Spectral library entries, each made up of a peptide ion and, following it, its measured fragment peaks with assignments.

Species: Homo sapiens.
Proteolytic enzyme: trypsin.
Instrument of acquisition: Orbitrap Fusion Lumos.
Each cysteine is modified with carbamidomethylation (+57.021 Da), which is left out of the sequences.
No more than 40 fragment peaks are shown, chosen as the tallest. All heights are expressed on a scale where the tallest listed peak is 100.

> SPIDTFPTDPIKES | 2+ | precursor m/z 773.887
120.081	15	F immonium
129.103	100	?
136.076	23	?
157.098	37	a2
183.150	24	internal-PI-CO
185.093	51	b2
211.144	17	internal-PI
215.141	17	?
217.082	17	y2-H2O
229.156	19	?
268.013	17	?
274.092	17	?
298.176	19	b3
314.136	23	internal-PTD
326.173	36	internal-PID
339.241	20	internal-PIK
363.189	50	y3
409.209	13	?
413.205	36	b4
468.285	18	internal-PIKE
496.239	22	b5-H2O
514.251	24	b5
524.270	22	internal-PTDPI
527.245	15	?
573.326	64	y5
574.320	14	?
633.328	16	a6
643.310	26	b6-H2O
652.362	18	?
661.321	20	b6
755.383	14	?
763.398	15	?
781.418	14	?
886.456	72	y8
974.442	15	b9
1033.519	24	y9
1134.555	19	y10
1231.592	13	y11-H2O
1249.602	46	y11
1362.675	13	y12
Confidence: very strong, 99%

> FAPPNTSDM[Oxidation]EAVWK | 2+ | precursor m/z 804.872
120.081	7	F immonium
126.056	9	?
129.103	16	y1-H2O
130.086	5	y1-NH3
147.113	15	y1
159.092	23	W immonium
178.336	5	?
186.077	7	?
191.117	6	a2
199.180	5	?
204.086	4	?
215.140	7	?
219.113	5	b2
226.156	10	?
288.171	5	a3
309.158	5	internal-PPN
316.166	6	b3
333.194	37	y2
503.303	5	y4
527.285	13	?
612.258	6	?
647.294	15	y11 2+
663.822	64	y12-CH4SO 2+
686.814	4	y12-H2O 2+
687.317	6	y12-H2O 2+ isotope
695.821	100	y12 2+
779.378	5	y6
888.334	8	?
895.376	6	?
959.371	13	?
981.447	4	y8
994.445	10	?
1058.445	26	?
1196.527	6	y10
1229.578	10	y11-CH4SO
1293.586	17	y11
1294.573	9	?
1326.629	5	y12-CH4SO
1390.630	4	y12
1391.642	5	y12 isotope
Confidence: very strong, 99%

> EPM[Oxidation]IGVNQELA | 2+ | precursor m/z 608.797
102.055	60	a1
120.081	12	?
129.102	16	?
132.077	12	?
178.052	17	?
203.140	81	y2
210.025	16	?
226.082	23	?
241.081	17	?
243.110	34	internal-NQ
258.108	24	internal-QE
308.162	14	?
345.105	15	?
355.125	17	?
356.128	97	b3-H2O
372.150	29	internal-NQE
378.689	15	?
379.181	29	?
387.695	26	?
399.199	16	internal-GVNQ
441.217	72	?
469.213	50	b4-H2O
487.222	12	b4
494.191	12	?
511.216	15	?
514.270	20	internal-PM[Oxidation]IGV
526.234	100	b5-H2O
528.241	26	?
544.245	19	b5
597.317	30	?
625.301	58	b6-H2O
641.328	12	?
643.312	47	b6
757.360	34	b7
867.407	37	b8-H2O
885.417	54	b8
950.458	15	b9-CH4SO
996.442	28	b9-H2O
997.429	31	b9-NH3
1014.460	62	b9
Confidence: strong, 95%